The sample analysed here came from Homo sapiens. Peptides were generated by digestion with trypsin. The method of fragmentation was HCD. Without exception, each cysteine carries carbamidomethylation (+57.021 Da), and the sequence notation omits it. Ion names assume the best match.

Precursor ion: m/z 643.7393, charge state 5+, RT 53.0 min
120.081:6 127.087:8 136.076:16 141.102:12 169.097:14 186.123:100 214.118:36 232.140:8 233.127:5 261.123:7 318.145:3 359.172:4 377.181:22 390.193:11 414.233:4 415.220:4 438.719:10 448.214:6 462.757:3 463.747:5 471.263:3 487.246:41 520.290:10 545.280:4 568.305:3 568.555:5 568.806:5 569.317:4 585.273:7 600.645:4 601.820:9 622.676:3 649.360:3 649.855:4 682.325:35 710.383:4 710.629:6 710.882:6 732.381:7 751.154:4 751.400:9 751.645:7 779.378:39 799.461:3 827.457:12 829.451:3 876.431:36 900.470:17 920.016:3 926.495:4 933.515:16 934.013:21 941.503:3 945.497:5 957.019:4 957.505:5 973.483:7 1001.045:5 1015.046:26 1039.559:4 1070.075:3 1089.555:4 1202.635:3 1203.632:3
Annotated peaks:
| m/z | ion |
|---|---|
| 232.14 | y(2) +GR |
| 448.21 | y(4) +SE |
| 585.27 | y(5) +H |
| 682.33 | y(6) +P |
| 779.38 | y(7) +P |
| 390.19 | y(7)++ |
| 876.43 | y(8) +P |
| 438.72 | y(8)++ |
| 900.47 | y(24)+++ |
| 973.48 | b(8) |
| 487.25 | b(8)++ |
| 945.50 | a(8) |
| 471.26 | int(PPYL) |
| 120.08 | imm(F) |
| 136.08 | imm(Y) |
Sequence: [Acetyl]-NVYPPRGFPPYLPPRPGFFPPPPHSEGR, 90%
Mods: acetylation on the N-terminus; Chemical formula: C155H216N40O36; Error: +9.3 ppm; Cleavages seen: 8 of 27; Protein match: Melanoma inhibitory activity protein 2 (MIA2, Q96PC5); Observed mass: 3213.660 Da